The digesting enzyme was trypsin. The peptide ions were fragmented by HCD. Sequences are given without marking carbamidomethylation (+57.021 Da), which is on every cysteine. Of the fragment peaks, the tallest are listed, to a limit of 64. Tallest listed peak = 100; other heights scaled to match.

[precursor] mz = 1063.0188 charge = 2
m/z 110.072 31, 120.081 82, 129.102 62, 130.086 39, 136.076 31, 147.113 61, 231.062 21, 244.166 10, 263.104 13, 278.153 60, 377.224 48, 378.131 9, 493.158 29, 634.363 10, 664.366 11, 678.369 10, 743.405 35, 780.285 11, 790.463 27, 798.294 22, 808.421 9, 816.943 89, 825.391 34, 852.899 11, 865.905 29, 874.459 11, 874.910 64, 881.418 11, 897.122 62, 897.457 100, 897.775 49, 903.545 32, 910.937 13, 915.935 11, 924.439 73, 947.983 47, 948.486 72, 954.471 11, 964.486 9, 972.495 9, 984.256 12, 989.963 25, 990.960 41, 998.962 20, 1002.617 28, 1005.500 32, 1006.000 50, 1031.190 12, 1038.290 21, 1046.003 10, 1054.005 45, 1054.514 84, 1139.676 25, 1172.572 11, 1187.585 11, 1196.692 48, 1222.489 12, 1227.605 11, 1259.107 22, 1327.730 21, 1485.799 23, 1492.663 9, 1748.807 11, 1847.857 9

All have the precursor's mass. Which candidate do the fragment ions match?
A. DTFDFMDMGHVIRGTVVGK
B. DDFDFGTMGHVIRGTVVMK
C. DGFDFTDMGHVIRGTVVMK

B, which is DDFDFGTMGHVIRGTVVMK. Matching b and y ions: 3 for A, 27 for B and 19 for C.

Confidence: near certain, 99%
Fragment matches:
  816.943 y15^2
  1054.514 precursor-NH3^2
  120.081 Imm-F
  924.439 b17^2
  948.486 y17^2 iso1
  874.910 b16^2
  129.102 y1-H2O
  147.113 y1
  278.153 y2
  1006.000 y18^2 iso1
  377.224 y3
  1196.692 y11
  947.983 y17^2
  1054.005 precursor-H2O^2
  130.086 y1-NH3
  743.405 y14^2
  1005.500 y18^2
  903.545 y8
  110.072 Imm-H
  865.905 b16-H2O^2
  493.158 b4
  1002.617 y9
  790.463 y7
  989.963 b18^2
  1139.676 y10
  1485.799 y14
  798.294 b7
  1327.730 y12
  231.062 b2
  263.104 DF internal
  1222.489 b11
  1748.807 b16
  874.459 y16^2
  780.285 b7-H2O
  664.366 y12^2
  915.935 b17-NH3^2
  634.363 y6
  378.131 b3
  808.421 y15-NH3^2
  1847.857 b17